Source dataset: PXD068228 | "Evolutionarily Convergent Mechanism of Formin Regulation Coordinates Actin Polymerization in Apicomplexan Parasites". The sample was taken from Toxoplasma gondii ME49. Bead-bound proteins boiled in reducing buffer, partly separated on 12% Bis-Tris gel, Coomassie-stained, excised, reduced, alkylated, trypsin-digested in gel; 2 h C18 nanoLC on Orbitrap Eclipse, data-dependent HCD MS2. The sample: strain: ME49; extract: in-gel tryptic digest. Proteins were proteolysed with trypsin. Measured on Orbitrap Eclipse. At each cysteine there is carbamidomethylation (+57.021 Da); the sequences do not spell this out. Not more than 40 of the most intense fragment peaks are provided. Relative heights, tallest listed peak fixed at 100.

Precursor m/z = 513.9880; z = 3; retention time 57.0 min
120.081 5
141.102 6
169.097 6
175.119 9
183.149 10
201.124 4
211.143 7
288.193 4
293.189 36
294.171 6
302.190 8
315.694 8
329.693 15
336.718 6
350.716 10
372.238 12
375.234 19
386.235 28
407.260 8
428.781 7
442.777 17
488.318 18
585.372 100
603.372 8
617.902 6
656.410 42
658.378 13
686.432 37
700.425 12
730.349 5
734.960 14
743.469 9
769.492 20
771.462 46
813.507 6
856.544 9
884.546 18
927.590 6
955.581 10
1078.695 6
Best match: APHRPVLIAPLLSR [very strong, 99%]
Modified residues: none; Chemical formula: C71H122N22O16; Mass error: +0.8 ppm; Intensity explained: 84%; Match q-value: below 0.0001; Precursor neutral mass: 1538.942 Da
Peaks accounted for: 141.102 [a2], 169.097 [b2], 175.119 [y1], 183.149 [int(PL-CO)], 201.124 [int(LS)], 211.143 [int(PL)], 293.189 [y5 2+], 329.693 [b6 2+], 375.234 [y3], 386.235 [b7 2+], 442.777 [b8 2+], 488.318 [y4], 585.372 [y5], 617.902 [y11 2+], 656.410 [y6], 658.378 [b6], 686.432 [y12 2+], 700.425 [int(PHRPVL)], 734.960 [y13 2+], 743.469 [a7], 769.492 [y7], 771.462 [b7], 884.546 [b8], 927.590 [a9], 955.581 [b9], 1078.695 [y10]